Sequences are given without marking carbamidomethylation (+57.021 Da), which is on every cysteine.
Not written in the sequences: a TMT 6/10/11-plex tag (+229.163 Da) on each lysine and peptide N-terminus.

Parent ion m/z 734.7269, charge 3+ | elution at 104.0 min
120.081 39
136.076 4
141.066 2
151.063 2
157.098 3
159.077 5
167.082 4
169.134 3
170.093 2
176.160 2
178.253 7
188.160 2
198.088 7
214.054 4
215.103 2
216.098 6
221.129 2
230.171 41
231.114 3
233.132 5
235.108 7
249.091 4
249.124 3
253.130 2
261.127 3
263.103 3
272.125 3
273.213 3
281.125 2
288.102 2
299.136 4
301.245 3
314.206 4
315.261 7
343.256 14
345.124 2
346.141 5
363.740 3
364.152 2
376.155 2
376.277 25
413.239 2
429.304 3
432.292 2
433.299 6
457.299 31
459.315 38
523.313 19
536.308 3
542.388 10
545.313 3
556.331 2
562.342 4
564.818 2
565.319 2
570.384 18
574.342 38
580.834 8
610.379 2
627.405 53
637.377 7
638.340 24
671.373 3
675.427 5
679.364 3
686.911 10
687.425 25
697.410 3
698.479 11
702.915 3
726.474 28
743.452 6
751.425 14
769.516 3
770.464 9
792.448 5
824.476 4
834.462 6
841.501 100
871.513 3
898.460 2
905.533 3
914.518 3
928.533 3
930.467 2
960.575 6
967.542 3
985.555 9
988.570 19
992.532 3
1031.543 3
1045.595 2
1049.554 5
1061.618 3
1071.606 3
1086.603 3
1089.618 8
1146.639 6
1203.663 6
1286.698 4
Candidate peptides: {"LNLGVDFTGGTM[Oxidation]LDM[Oxidation]K": 0.99}
Modifications: oxidation on M12 and oxidation on M15
Chemical formula: C90[13C]8H162N20[15N]2O30S2
Theoretical neutral mass: 2201.1478 Da
Explained intensity: 79%
From protein: Multifunctional fusion protein (secD, B8FQU8)
Protein's organism: Desulfitobacterium hafniense
Residues the ladder does not order: none
Peak annotations:
- y1, 376.277
- y2, 523.313
- y3, 638.340
- y4, 751.425
- y5, 898.460
- y15(2+), 930.467
- b1, 343.256
- b2, 457.299
- b3, 570.384
- b4, 627.405
- b5, 726.474
- b6, 841.501
- b7, 988.570
- b8, 1089.618
- b9, 1146.639
- b10, 1203.663
- y2-CH4SO, 459.315
- y3-CH4SO, 574.342
- y4-CH4SO, 687.425
- y5-CH4SO, 834.462
- y7-CH4SO, 992.532
- y8-CH4SO, 1049.554
- b4-NH3, 610.379
- b6-NH3, 824.476
- b8-H2O, 1071.606
- b11-H2O, 1286.698
- a1, 315.261
- a2, 429.304
- a3, 542.388
- a5, 698.479
- a7, 960.575
- a8, 1061.618
- internal TG-H2O, 141.066
- internal GV, 157.098
- internal TG, 159.077
- internal TGG-H2O, 198.088
- internal VD, 215.103
- internal TGG, 216.098
- internal FT-CO, 221.129
- internal FT-H2O, 231.114
- internal M[Oxidation]L-CO, 233.132
- internal DF-CO, 235.108
- internal TM[Oxidation], 249.091
- internal FT, 249.124
- internal M[Oxidation]L, 261.127
- internal DF, 263.103
- internal GVD, 272.125
- internal DFT-H2O, 346.141
- internal DFT, 364.152
- internal M[Oxidation]LD, 376.155
- immonium F, 120.081
- intact tag, 230.171

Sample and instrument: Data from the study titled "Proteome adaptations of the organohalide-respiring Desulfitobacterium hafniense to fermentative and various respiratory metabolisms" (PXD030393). Taxonomy: Desulfitobacterium hafniense DCB-2. Conditions of this sample: strain: DCB-2; material: cells; extract: OFF-Gel peptide fraction; fraction: 01. Digestion was done with trypsin. Spectra were acquired by HCD fragmentation; the instrument was Orbitrap Fusion Lumos.